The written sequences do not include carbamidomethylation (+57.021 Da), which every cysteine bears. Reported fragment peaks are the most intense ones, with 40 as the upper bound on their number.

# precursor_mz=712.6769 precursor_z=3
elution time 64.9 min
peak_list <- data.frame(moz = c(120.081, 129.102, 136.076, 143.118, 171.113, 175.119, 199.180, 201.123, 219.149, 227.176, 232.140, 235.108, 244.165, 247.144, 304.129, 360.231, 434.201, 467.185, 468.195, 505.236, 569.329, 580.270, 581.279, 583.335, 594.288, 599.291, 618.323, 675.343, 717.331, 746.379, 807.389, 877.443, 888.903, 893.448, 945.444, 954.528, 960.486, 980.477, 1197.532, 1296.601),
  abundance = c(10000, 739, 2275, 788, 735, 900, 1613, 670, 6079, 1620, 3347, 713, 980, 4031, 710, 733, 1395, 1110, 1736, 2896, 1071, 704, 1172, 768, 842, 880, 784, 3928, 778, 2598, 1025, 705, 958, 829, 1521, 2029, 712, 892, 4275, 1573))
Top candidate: VFLLDDHVGCSFAGLASDGR (confidence 80%); else VFLIDDHVGCSFAGLASDGR (confidence 20%)
Fragment matches under the best match: y1 175.119, y2 232.140, y4 434.201, y5 505.236, y6 618.323, y7 675.343, y8 746.379, y9 893.448, y10 980.477, y12 1197.532, y13 1296.601, y14++ 717.331, y17++ 888.903, y18++ 945.444, b2 247.144, b3 360.231, b15-H2O++ 807.389, a2 219.149, internal GL-CO 143.118, internal GL 171.113, internal LL-CO 199.180, internal LL 227.176, internal SF 235.108, internal DDHV 467.185, immonium F 120.081

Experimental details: Conditions of this sample: organism: Metallosphaera javensis; material: whole cells; treatment: none (host monoculture). The protease here was trypsin. Note that the data were acquired on Orbitrap Exploris 480 with HCD fragmentation.